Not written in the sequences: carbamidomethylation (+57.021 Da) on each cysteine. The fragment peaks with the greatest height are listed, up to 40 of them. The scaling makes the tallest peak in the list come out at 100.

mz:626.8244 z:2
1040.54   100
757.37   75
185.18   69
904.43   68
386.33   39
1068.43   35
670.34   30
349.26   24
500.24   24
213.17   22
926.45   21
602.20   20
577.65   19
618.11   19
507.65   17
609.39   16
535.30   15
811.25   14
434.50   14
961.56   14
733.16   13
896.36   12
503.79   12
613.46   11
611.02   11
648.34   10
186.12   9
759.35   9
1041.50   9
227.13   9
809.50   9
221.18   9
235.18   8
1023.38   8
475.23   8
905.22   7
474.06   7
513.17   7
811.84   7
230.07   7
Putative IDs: {"VINDYLTASEK": "99%"}
Chemical formula: C55H89N13O20
Error: -0.3 ppm
Matched intensity: 34%
Cleavages seen: 5 of 10
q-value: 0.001
Stretches of unproven order: D4-Y5, T7-K11
Fragment assignments:
1040.54   100 y9
757.37   75 ?
185.18   69 a2
904.43   68 ?
386.33   39 ?
1068.43   35 ?
670.34   30 ?
349.26   24 ?
500.24   24 ?
213.17   22 b2
926.45   21 y8
602.20   20 ?
577.65   19 y10++
618.11   19 prec-H2O++
507.65   17 ?
609.39   16 ?
535.30   15 y5
811.25   14 ?
434.50   14 ?
961.56   14 ?
733.16   13 ?
896.36   12 ?
503.79   12 ?
613.46   11 ?
611.02   11 ?
648.34   10 y6
186.12   9 ?
759.35   9 ?
1041.50   9 y9 iso1
227.13   9 ?
809.50   9 ?
221.18   9 ?
235.18   8 ?
1023.38   8 ?
475.23   8 ?
905.22   7 ?
474.06   7 ?
513.17   7 ?
811.84   7 ?
230.07   7 ?

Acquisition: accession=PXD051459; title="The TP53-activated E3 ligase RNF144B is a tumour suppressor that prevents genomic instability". The specimen is from Mus musculus. The proteins underwent trypsin digestion. Fragment spectra were generated by HCD and measured on Orbitrap Eclipse. Fragments were measured at unit resolution, so match them within 0.5 m/z.